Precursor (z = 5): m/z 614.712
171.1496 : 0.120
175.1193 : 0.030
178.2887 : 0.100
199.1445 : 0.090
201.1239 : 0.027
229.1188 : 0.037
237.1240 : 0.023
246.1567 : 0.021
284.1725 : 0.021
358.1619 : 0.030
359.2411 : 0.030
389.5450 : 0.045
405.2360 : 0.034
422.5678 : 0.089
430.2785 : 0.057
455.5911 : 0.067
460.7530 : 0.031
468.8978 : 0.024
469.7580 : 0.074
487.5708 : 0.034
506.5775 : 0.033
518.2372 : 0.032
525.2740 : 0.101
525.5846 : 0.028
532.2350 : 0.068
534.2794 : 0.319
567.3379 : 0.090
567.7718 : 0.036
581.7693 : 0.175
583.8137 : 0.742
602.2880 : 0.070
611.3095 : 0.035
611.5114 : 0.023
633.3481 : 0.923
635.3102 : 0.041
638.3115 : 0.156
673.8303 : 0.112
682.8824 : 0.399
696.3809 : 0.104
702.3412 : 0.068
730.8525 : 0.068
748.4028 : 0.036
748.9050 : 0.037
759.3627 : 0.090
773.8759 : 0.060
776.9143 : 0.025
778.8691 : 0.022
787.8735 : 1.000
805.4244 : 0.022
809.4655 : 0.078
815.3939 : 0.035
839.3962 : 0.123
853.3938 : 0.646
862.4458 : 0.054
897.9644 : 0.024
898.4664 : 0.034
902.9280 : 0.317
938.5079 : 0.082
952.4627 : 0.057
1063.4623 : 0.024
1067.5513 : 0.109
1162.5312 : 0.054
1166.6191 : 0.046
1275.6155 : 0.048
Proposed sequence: TYDAHRDGFVIAGGGGMVVVEELEHALAR
P(correct): 0.99
Modifications: none; Explained intensity: 95%; Bond coverage: 20 of 28; Protein: 3-oxoacyl-[acyl-carrier-protein] synthase 1 (fabB, P0A953); Residues: 221-249; Order not shown by the fragments: T1-F9
Peak annotations: 175.1193 y1, 246.1567 y2, 359.2411 y3, 430.2785 y4, 567.3379 y5, 284.1725 y5²⁺, 696.3809 y6, 809.4655 y7, 405.2360 y7²⁺, 938.5079 y8, 469.7580 y8²⁺, 1067.5513 y9, 534.2794 y9²⁺, 1166.6191 y10, 583.8137 y10²⁺, 389.5450 y10³⁺, 633.3481 y11²⁺, 422.5678 y11³⁺, 682.8824 y12²⁺, 455.5911 y12³⁺, 748.4028 y13²⁺, 776.9143 y14²⁺, 805.4244 y15²⁺, 862.4458 y17²⁺, 897.9644 y18²⁺, 1063.4623 b9, 532.2350 b9²⁺, 1162.5312 b10, 581.7693 b10²⁺, 1275.6155 b11, 638.3115 b11²⁺, 673.8303 b12²⁺, 702.3412 b13²⁺, 730.8525 b14²⁺, 487.5708 b14³⁺, 759.3627 b15²⁺, 506.5775 b15³⁺, 787.8735 b16²⁺, 525.5846 b16³⁺, 853.3938 b17²⁺, 902.9280 b18²⁺, 602.2880 b18³⁺, 952.4627 b19²⁺, 635.3102 b19³⁺, 460.7530 y8-H2O²⁺, 525.2740 y9-H2O²⁺, 778.8691 b16-H2O²⁺, 237.1240 a2, 611.3095 parent-NH3⁵⁺, 171.1496 int(VV-CO), 199.1445 int(VV), 201.1239 int(VE-CO), 229.1188 int(VE), 358.1619 int(VEE), 611.5114 parent-NH3⁵⁺+i, 748.9050 y13²⁺+i, 898.4664 y18²⁺+i

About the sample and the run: Material from Escherichia coli was analysed. The sample: fraction: peptide SEC fraction 6. Protease: trypsin. The mass spectrometer used was Orbitrap Fusion Lumos, with HCD as the fragmentation method.